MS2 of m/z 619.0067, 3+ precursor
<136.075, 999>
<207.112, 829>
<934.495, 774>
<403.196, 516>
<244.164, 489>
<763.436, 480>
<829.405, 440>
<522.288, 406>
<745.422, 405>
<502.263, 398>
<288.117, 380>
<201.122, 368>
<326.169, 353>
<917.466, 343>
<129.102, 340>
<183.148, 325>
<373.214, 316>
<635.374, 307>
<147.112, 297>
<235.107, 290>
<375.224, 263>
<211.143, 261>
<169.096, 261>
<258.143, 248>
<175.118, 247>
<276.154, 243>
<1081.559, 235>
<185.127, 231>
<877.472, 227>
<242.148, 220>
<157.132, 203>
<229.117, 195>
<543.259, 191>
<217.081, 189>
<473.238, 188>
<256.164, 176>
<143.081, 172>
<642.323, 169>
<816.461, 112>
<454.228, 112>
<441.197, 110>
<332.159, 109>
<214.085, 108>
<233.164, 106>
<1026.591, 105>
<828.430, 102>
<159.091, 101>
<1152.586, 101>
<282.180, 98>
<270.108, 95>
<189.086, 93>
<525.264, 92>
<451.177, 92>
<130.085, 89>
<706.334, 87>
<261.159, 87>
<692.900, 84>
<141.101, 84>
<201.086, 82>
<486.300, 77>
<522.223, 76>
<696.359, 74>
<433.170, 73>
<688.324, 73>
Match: AAVDPIDFPLAPAYAVPK - 90%
Modifications: none
Molecular formula: C89H135N19O24
Error: +3.0 ppm
Intensity explained: 38%
Source protein: Acetyl-CoA acetyltransferase, mitochondrial (Acat1, Q8QZT1)
Specificity: one end was not made by the enzyme
Stretches of unproven order: D4-P5, I6-F8, P9-L10, P12-V16
Fragment assignments: 136.075 = Y immonium, 403.196 = int. APAY, 244.164 = y2, 829.405 = b8, 745.422 = y7, 502.263 = int. PAYAV, 326.169 = int. DPI, 129.102 = y1-H2O, 373.214 = y7++, 147.112 = y1, 242.148 = b3, 473.238 = int. PIDF, 143.081 = b2, 816.461 = y8, 454.228 = b5, 441.197 = int. DPID, 332.159 = int. PAY, 1026.591 = y10, 282.180 = int. PLA, 130.085 = y1-NH3

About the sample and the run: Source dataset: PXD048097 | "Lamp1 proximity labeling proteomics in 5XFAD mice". The sample was taken from Mus musculus. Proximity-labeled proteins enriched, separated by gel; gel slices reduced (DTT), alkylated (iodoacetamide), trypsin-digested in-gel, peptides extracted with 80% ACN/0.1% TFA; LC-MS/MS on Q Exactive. Recorded for this sample: treatment: proximity labeling with Lamp1 bait. Cleavage enzyme: trypsin. Mass spectrometer Q Exactive, fragmentation HCD.